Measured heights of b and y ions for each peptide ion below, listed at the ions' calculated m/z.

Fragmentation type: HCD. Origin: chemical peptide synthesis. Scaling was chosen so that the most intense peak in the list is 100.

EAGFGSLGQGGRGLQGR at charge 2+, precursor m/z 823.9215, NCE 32
moz:175.119; rel:38; assignment:y1+ | moz:201.087; rel:8; assignment:b2+ | moz:232.140; rel:20; assignment:y2+ | moz:258.108; rel:25; assignment:b3+ | moz:360.199; rel:12; assignment:y3+
moz:400.728; rel:2; assignment:y8++ | moz:405.177; rel:5; assignment:b4+ | moz:464.757; rel:5; assignment:y9++ | moz:473.283; rel:2; assignment:y4+ | moz:493.268; rel:12; assignment:y10++
moz:530.305; rel:27; assignment:y5+ | moz:549.230; rel:2; assignment:b6+ | moz:549.810; rel:10; assignment:y11++ | moz:593.326; rel:5; assignment:y12++ | moz:621.837; rel:10; assignment:y13++
moz:662.314; rel:2; assignment:b7+ | moz:695.371; rel:8; assignment:y14++ | moz:719.336; rel:5; assignment:b8+ | moz:723.882; rel:18; assignment:y15++ | moz:759.400; rel:100; assignment:y16++
moz:985.529; rel:8; assignment:y10+ | moz:1117.538; rel:8; assignment:b12+ | moz:1287.644; rel:2; assignment:b14+ | moz:1472.724; rel:12; assignment:b16+

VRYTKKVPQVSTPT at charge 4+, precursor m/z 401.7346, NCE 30
moz:120.066; rel:31; assignment:y1+ | moz:217.118; rel:94; assignment:y2+ | moz:256.177; rel:14; assignment:b2+ | moz:324.695; rel:5; assignment:b5++ | moz:324.871; rel:12; assignment:b8+++
moz:362.217; rel:19; assignment:y10+++ | moz:367.557; rel:25; assignment:b9+++ | moz:388.742; rel:35; assignment:b6++ | moz:400.580; rel:14; assignment:b10+++ | moz:419.240; rel:10; assignment:b3+
moz:429.591; rel:17; assignment:b11+++ | moz:438.277; rel:75; assignment:b7++ | moz:463.273; rel:12; assignment:b12+++ | moz:502.288; rel:8; assignment:y13+++ | moz:520.288; rel:20; assignment:b4+
moz:542.822; rel:16; assignment:y10++ | moz:550.832; rel:100; assignment:b9++ | moz:600.367; rel:37; assignment:b10++ | moz:632.325; rel:5; assignment:y6+ | moz:643.883; rel:35; assignment:b11++
moz:648.383; rel:27; assignment:b5+ | moz:694.406; rel:6; assignment:b12++ | moz:776.478; rel:11; assignment:b6+ | moz:875.546; rel:19; assignment:b7+

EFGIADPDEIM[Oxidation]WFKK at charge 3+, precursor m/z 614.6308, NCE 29
moz:147.113; rel:6; assignment:y1+ | moz:275.208; rel:5; assignment:y2+ | moz:277.118; rel:3; assignment:b2+ | moz:334.140; rel:3; assignment:b3+ | moz:422.276; rel:3; assignment:y3+
moz:556.776; rel:2; assignment:y8++ | moz:605.302; rel:100; assignment:y9++ | moz:608.355; rel:4; assignment:y4+ | moz:662.816; rel:18; assignment:y10++ | moz:698.334; rel:31; assignment:y11++
moz:754.876; rel:3; assignment:y12++ | moz:755.391; rel:8; assignment:y5+ | moz:783.387; rel:11; assignment:y13++ | moz:868.475; rel:5; assignment:y6+ | moz:997.518; rel:4; assignment:y7+
moz:1112.544; rel:4; assignment:y8+ | moz:1209.597; rel:11; assignment:y9+ | moz:1324.624; rel:2; assignment:y10+ | moz:1395.661; rel:2; assignment:y11+

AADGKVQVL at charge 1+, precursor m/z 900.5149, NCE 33
moz:143.081; rel:12; assignment:b2+ | moz:258.108; rel:9; assignment:b3+ | moz:315.130; rel:17; assignment:b4+ | moz:443.225; rel:43; assignment:b5+ | moz:542.293; rel:100; assignment:b6+
moz:643.414; rel:7; assignment:y6+ | moz:670.352; rel:39; assignment:b7+ | moz:769.420; rel:28; assignment:b8+

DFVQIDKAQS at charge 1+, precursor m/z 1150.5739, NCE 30
moz:234.108; rel:6; assignment:y2+ | moz:263.103; rel:85; assignment:b2+ | moz:305.146; rel:4; assignment:y3+ | moz:362.171; rel:100; assignment:b3+ | moz:433.241; rel:50; assignment:y4+
moz:490.230; rel:94; assignment:b4+ | moz:548.267; rel:50; assignment:y5+ | moz:603.314; rel:38; assignment:b5+ | moz:661.352; rel:23; assignment:y6+ | moz:718.341; rel:13; assignment:b6+
moz:789.410; rel:12; assignment:y7+ | moz:846.436; rel:6; assignment:b7+ | moz:888.479; rel:7; assignment:y8+ | moz:917.473; rel:81; assignment:b8+ | moz:1035.547; rel:4; assignment:y9+
moz:1045.531; rel:37; assignment:b9+